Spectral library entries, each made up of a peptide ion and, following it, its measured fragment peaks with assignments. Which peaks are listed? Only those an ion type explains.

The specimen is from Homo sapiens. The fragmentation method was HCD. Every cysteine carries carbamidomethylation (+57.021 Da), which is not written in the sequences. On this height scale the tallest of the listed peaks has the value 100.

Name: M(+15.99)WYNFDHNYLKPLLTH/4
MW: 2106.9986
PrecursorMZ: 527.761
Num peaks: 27
110.07 55 immonium H
120.08 18 immonium F
136.08 54 immonium Y
156.08 100 y1+
159.09 13 immonium W
183.15 29 int. PL-CO
211.15 25 int. PL
239.11 16 y2-H2O+
257.13 58 y2+
278.11 16 int. YN
290.68 89 y5++
306.13 41 a2+
324.23 16 int. PLL
334.12 15 b2+
370.21 36 y3+
425.28 20 int. PLLT
483.30 28 y4+
497.19 10 b3+
511.76 32 parent-CH4SO++++
512.01 37 parent-CH4SO++++ isotope
562.34 11 y5-H2O+
580.35 91 y5+
592.31 13 y14+++
618.35 13 y10++
749.40 11 y12++
806.42 10 y13++
809.33 10 b6-CH4SO+
Estimated probability: 99%

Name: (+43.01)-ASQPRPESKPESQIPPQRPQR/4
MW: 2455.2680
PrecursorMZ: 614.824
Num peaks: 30
175.12 9 y1+
199.11 16 int. PE-CO
216.10 13 int. SQ
216.13 6 int. SK
227.10 14 int. PE
254.16 6 int. PR
314.13 6 int. PES
431.24 18 y7-NH3++
439.75 36 y7++
442.19 10 int. PESQ
478.26 41 y12+++
496.29 7 y8++
603.84 68 y10++
610.57 13 parent-NH3++++
610.82 7 parent-NH3++++ isotope
659.36 9 y11-H2O++
668.36 37 y11++
695.38 35 int. PRPESK
709.72 40 y18+++
716.89 100 y12++
752.41 8 y19+++
752.74 13 y19+++ isotope
781.41 27 y20+++
809.39 10 b7+
861.47 25 y7-NH3+
878.49 12 y7+
896.43 6 b8+
937.50 15 y16++
1007.49 8 b9-NH3+
1024.52 26 b9+
Estimated probability: 99%

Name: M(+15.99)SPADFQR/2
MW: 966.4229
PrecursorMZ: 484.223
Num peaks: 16
120.08 3 immonium F
169.10 4 int. PA
171.08 4 b2-CH4SO+
175.12 6 y1+
207.08 43 a2+
235.08 52 b2+
303.18 4 y2+
367.19 46 y6++
401.70 13 y7-H2O++
450.25 12 y3+
452.22 16 parent-CH4SO++
475.22 33 parent-H2O++
565.28 12 y4+
636.31 10 y5+
733.37 100 y6+
820.40 8 y7+
Estimated probability: 99%